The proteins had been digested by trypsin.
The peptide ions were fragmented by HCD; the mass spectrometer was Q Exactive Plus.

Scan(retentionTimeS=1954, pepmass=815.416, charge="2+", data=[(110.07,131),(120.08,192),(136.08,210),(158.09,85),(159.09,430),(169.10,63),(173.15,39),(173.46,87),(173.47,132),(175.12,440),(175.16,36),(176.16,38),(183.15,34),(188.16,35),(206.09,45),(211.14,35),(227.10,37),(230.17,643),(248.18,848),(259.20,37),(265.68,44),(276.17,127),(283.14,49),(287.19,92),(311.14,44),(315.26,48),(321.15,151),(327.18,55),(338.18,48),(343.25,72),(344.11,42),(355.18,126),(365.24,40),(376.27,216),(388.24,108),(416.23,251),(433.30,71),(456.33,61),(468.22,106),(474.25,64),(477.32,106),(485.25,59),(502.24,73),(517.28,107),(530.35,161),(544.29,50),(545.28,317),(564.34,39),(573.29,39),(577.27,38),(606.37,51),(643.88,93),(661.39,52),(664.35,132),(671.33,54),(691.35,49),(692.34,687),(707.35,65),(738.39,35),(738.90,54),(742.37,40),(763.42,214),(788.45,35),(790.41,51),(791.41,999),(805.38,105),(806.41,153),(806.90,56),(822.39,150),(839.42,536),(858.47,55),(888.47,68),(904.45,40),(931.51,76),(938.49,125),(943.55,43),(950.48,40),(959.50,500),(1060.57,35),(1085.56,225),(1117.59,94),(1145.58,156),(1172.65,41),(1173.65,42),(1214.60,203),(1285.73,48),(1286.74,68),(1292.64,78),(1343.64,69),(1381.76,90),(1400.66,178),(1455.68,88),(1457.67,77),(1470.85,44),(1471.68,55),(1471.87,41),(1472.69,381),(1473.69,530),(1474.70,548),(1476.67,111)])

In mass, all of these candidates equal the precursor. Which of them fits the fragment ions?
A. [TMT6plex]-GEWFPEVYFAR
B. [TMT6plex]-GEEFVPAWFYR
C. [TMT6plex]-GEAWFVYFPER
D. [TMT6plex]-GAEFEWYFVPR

It's B: [TMT6plex]-GEEFVPAWFYR.

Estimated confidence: firm, 99%
Labelled peaks:
| m/z | ion |
|---|---|
| 175.12 | y1 |
| 338.18 | y2 |
| 485.25 | y3 |
| 671.33 | y4 |
| 742.37 | y5 |
| 839.42 | y6 |
| 938.49 | y7 |
| 1085.56 | y8 |
| 1214.60 | y9 |
| 1343.64 | y10 |
| 287.19 | b1 |
| 416.23 | b2 |
| 545.28 | b3 |
| 692.34 | b4 |
| 791.41 | b5 |
| 888.47 | b6 |
| 959.50 | b7 |
| 1145.58 | b8 |
| 1292.64 | b9 |
| 158.09 | y1-NH3 |
| 321.15 | y2-NH3 |
| 468.22 | y3-NH3 |
| 822.39 | y6-NH3 |
| 259.20 | a1 |
| 388.24 | a2 |
| 517.28 | a3 |
| 664.35 | a4 |
| 763.42 | a5 |
| 931.51 | a7 |
| 1117.59 | a8 |
| 806.41 | prec-H2O^2 |
| 806.90 | prec-NH3^2 |
| 169.10 | internal PA |
| 283.14 | internal FY-CO |
| 311.14 | internal FY |
| 355.18 | internal PAW |
| 502.24 | internal PAWF |
| 120.08 | imm(F) |
| 136.08 | imm(Y) |
| 159.09 | imm(W) |
| 230.17 | whole tag |